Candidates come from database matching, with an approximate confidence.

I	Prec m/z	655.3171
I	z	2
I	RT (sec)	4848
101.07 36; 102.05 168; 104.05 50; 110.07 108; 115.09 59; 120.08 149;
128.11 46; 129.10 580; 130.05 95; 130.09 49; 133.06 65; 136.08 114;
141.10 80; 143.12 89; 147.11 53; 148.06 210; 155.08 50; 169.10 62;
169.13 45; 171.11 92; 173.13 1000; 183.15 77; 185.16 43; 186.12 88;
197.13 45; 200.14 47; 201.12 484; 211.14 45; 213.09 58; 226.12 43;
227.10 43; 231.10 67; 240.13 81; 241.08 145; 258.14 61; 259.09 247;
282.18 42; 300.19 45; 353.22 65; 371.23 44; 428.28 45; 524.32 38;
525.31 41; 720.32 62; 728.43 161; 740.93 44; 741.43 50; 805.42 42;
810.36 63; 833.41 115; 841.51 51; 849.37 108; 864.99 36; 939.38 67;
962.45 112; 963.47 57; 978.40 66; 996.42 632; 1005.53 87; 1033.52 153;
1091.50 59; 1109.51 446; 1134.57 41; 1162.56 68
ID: SLIGERFTEEE, 0.99
Modified residues: none | Chemical formula: C56H88N14O22 | Monoisotopic mass: 1308.6198 Da | Error: -0.1 ppm | Matched intensity: 58% | Bond coverage: 6 of 10 | From protein: Uncharacterized protein YkzF (ykzF, O31697) | Location: 4-14 | Organism: Bacillus subtilis | Observed mass: 1308.620 Da | Cleavage: one end was not made by the enzyme | Order not shown by the fragments: S1-L2, R6-E9
Ions assigned:
mz,ion
148.06,y(1)
810.36,y(6)
996.42,y(8)
1109.51,y(9)
201.12,b(2)
371.23,b(4)
1033.52,b(9)
1162.56,b(10)
130.05,y(1)-H2O
259.09,y(2)-H2O
978.40,y(8)-H2O
1091.50,y(9)-H2O
353.22,b(4)-H2O
173.13,a(2)
1005.53,a(9)
1134.57,a(10)
143.12,int IG-CO
171.11,int IG
213.09,int TE-H2O
231.10,int TE
102.05,imm(E)
120.08,imm(F)

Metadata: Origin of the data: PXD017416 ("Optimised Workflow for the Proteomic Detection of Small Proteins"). The material is from Bacillus subtilis subsp. subtilis str. 168. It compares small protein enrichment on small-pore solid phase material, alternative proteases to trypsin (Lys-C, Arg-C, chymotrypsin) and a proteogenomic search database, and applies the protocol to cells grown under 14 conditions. Conditions of this sample: strain: 168 trp+; material: cells (intracellular proteins); extract: Lys-C digest; method: Q Exactive, HCD. Digest: trypsin. Dissociation method: HCD.